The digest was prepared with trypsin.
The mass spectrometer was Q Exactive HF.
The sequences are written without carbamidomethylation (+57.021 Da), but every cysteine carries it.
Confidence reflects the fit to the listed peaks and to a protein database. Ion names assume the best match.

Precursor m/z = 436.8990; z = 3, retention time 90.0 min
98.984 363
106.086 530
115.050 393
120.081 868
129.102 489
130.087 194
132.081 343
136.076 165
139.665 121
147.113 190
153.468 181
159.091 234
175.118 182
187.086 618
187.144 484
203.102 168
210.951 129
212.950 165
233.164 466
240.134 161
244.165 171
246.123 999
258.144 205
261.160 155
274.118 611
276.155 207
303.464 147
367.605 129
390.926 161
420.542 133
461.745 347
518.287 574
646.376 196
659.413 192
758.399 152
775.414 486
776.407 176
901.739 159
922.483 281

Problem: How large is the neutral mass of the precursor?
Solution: 1307.675 Da, i.e. (m/z − 1.00728) × 3.

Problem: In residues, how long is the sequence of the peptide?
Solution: Residues: 10.

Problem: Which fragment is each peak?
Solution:
147.113 y_1 +K
276.155 y_2 +E
203.102 y_3++ +E
518.287 y_4 +L
646.376 y_5 +K
775.414 y_6 +E
922.483 y_7 +F
461.745 y_7++
274.118 b_2 +SW
129.102 y_1-H2O
130.087 y_1-NH3
258.144 y_2-H2O
758.399 y_6-NH3
246.123 a_2
233.164 int(LF-CO)
261.160 int(LF)
120.081 immonium F
159.091 immonium W

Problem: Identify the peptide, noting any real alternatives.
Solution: SWLFEKLEEK
Conf.: 0.99